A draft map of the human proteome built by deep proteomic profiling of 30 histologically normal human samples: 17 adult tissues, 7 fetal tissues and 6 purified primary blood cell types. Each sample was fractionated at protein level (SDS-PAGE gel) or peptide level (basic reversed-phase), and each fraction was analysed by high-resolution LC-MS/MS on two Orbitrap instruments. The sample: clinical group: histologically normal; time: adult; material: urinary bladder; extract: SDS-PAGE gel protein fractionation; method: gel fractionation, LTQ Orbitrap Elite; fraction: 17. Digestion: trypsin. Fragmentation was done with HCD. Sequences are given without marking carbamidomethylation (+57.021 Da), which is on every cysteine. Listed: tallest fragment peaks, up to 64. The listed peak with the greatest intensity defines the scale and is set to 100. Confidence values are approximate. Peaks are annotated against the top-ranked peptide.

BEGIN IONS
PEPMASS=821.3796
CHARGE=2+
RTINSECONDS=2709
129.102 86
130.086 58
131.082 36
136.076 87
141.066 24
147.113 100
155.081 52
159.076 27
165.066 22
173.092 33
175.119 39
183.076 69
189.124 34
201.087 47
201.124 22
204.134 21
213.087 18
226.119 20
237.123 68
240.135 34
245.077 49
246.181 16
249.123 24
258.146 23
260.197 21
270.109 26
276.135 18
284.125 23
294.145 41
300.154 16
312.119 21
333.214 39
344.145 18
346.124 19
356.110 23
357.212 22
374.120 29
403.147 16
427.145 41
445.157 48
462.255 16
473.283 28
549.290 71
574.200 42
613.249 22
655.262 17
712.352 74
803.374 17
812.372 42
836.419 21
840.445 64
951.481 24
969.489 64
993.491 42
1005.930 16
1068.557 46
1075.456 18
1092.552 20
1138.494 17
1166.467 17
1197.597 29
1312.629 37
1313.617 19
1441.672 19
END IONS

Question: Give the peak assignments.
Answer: 129.102 (y1-H2O), 130.086 (y1-NH3), 136.076 (imm(Y)), 147.113 (y1), 173.092 (a2), 183.076 (b2-H2O), 201.087 (b2), 240.135 (internal-EK-H2O), 245.077 (internal-ED), 246.181 (y2), 258.146 (internal-EK), 312.119 (b3-H2O), 333.214 (y3), 344.145 (internal-DEV), 346.124 (internal-TED), 356.110 (internal-EDE-H2O), 357.212 (internal-VEK), 374.120 (internal-EDE), 427.145 (b4-H2O), 445.157 (b4), 462.255 (y4), 549.290 (y5), 574.200 (b5), 712.352 (y6), 812.372 (precursor-H2O++), 840.445 (y7), 951.481 (y8-H2O), 969.489 (y8), 1068.557 (y9), 1075.456 (b9-H2O), 1197.597 (y10), 1312.629 (y11), 1441.672 (y12)

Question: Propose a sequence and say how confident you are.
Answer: (+42.01)-GTEDEVEKYSESVK
Estimated probability: 0.99
Lower-ranked matches: n/a

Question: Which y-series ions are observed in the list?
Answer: y1, y2, y3, y4, y5, y6, y7, y8, y9, y10, y11 and y12.

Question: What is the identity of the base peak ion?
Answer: At m/z 147.113 the ion is y1, which denotes the last residue (K), charge 1+.

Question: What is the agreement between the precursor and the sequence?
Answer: With a calculated m/z of 821.3781, the error comes to +1.8 ppm.

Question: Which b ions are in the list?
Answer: b2, b4 and b5.